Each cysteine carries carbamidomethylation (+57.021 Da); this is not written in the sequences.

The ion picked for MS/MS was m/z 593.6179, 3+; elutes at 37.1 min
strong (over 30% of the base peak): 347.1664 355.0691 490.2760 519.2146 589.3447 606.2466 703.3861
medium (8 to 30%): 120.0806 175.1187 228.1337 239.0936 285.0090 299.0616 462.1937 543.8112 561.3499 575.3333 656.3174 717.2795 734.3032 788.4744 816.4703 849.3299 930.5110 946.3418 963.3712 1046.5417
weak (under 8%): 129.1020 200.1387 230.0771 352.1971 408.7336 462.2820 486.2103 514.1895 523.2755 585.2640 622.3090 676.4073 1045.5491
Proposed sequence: RVSFVNLNDQSGN[Deamidated]GDR
Assignment confidence: 0.99
Modified residues: deamidation on N13 | Monoisotopic mass: 1777.8343 Da | Precursor mass error: -1.4 ppm | Backbone bonds with an ion: 11 of 15 | Species: Homo sapiens | Observed mass: 1777.832 Da | Order not fixed by the main ion series: R1-F4, G14-D15
Assignments:
703.39	b6+
606.25	y6+
519.21	y5+
589.34	b5+
490.28	b4+
347.17	y3+
849.33	y8+
816.47	b7+
963.37	y9+
734.30	y7+
175.12	y1+
788.47	a7+
717.28	y7-NH3+
462.19	y4+
930.51	b8+
561.35	a5+
228.13	NL internal
120.08	b2-NH3++
946.34	y9-NH3+
1045.55	b9+
523.28	b9++
200.14	NL-CO internal
622.31	b11-NH3++
230.08	ND internal
462.28	a4+
352.20	b6++

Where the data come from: Material from Homo sapiens was analysed. Tandem mass spectra were obtained by HCD.